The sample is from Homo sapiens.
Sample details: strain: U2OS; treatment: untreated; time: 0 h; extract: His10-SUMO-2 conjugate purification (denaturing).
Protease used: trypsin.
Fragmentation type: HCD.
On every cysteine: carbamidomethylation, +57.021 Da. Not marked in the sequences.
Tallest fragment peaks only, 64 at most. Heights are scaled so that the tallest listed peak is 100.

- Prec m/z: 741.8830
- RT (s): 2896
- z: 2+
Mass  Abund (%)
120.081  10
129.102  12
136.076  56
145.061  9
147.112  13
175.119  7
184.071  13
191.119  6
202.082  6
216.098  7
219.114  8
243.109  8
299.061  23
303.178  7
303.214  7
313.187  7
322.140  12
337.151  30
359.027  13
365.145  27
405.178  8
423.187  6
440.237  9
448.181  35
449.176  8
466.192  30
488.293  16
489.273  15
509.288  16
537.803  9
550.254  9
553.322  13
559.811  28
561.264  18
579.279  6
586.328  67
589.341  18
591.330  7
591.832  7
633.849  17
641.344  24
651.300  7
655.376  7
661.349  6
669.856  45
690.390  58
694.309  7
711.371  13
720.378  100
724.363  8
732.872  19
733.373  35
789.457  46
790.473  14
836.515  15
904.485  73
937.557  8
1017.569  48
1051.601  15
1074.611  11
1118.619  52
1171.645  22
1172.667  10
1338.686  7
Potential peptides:
- [+43.0058]-TGYTLDVTTGQRK (prob. 99%)
Mods: carbamylation on the N-terminus; Formula: C62H103N19O23; Error: +2.7 ppm; Bond coverage: 11 of 12; Measured neutral mass: 1481.751 Da; Residues the ladder does not order: G10-Q11
Fragment annotation:
129.102  y1-H2O
136.076  imm. Y
145.061  b1
147.112  y1
184.071  b2-H2O
202.082  b2
303.214  y2
322.140  GYT internal
337.151  a3
365.145  b3
448.181  b4-H2O
466.192  b4
488.293  y4
509.288  y9^2+
559.811  y10^2+
561.264  b5-H2O
579.279  b5
589.341  y5
641.344  y11^2+
661.349  y12-NH3^2+
669.856  y12^2+
690.390  y6
694.309  b6
732.872  prec-H2O^2+
733.373  prec-NH3^2+
789.457  y7
904.485  y8
1017.569  y9
1118.619  y10
1338.686  y12